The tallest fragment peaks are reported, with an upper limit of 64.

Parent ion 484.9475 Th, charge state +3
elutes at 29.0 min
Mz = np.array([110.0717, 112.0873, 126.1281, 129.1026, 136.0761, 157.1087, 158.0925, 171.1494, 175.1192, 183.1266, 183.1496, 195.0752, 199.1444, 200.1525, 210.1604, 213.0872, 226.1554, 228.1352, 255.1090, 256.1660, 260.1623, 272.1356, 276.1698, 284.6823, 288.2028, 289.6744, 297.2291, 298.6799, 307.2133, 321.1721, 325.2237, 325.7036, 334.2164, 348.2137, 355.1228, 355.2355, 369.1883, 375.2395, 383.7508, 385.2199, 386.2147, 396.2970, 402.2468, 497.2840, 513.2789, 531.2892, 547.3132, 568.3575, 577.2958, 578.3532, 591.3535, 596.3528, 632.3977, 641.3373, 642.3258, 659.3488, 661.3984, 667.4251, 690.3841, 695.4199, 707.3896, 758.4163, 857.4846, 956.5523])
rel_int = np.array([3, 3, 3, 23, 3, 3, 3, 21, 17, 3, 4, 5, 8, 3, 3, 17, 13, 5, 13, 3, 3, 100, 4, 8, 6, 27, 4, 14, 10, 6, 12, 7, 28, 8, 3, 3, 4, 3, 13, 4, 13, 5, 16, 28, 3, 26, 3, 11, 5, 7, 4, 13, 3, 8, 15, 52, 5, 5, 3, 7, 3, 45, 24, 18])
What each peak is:
175.1192: y1
288.2028: y2
402.2468: y3
531.2892: y4
659.3488: y5
758.4163: y6
857.4846: y7
956.5523: y8
591.3535: y10++
272.1356: b2
369.1883: b3
497.2840: b4
596.3528: b5
298.6799: b5++
695.4199: b6
348.2137: b6++
157.1087: y1-H2O
158.0925: y1-NH3
385.2199: y3-NH3
513.2789: y4-H2O
641.3373: y5-H2O
642.3258: y5-NH3
321.1721: y5-H2O++
255.1090: b2-NH3
289.6744: b5-H2O++
568.3575: a5
667.4251: a6
171.1494: int. VV-CO
199.1444: int. VV
213.0872: int. DP
226.1554: int. PK
228.1352: int. VQ
325.2237: int. PKV
112.0873: imm(R-NH3)
What it could be:
#1 RDPKVVVQENLR, probability 0.99
Mods: none | Monoisotopic mass: 1451.8209 Da | Intensity explained: 75% | Species: Homo sapiens | Measured neutral mass: 1451.821 Da | Order not shown by the fragments: R1-D2

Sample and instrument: organism=Homo sapiens. The peptides result from digestion with trypsin. Dissociation method: HCD.